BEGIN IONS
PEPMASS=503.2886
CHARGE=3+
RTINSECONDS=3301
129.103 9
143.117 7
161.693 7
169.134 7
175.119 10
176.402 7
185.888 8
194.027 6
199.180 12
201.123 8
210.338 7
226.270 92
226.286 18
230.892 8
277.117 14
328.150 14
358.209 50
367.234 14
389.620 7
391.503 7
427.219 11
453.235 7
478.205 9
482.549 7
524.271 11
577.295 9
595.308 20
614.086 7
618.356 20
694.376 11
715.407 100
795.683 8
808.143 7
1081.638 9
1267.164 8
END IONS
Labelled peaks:
175.119 → y1
618.356 → y5
715.407 → y6
358.209 → y6^2
1081.638 → y10
427.219 → b4
524.271 → b5
694.376 → b7
169.134 → a2
328.150 → internal-PET
367.234 → internal-PVAV
595.308 → internal-PETPVA
Putative IDs:
- VPETPVAVPSDLKR: 0.90
Mods: none
Elemental formula: C67H114N18O21
Error: +2.2 ppm
Bond coverage: 6 of 13
Neutral mass: 1506.844 Da

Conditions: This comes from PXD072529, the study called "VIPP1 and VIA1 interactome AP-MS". Organisms in this study: Synechocystis sp. PCC 6803 and Chlamydomonas reinhardtii. Sample conditions: extract: co-immunoprecipitation eluate, in-gel trypsin digest. The protein sample was treated with trypsin for digestion. The method of fragmentation was HCD.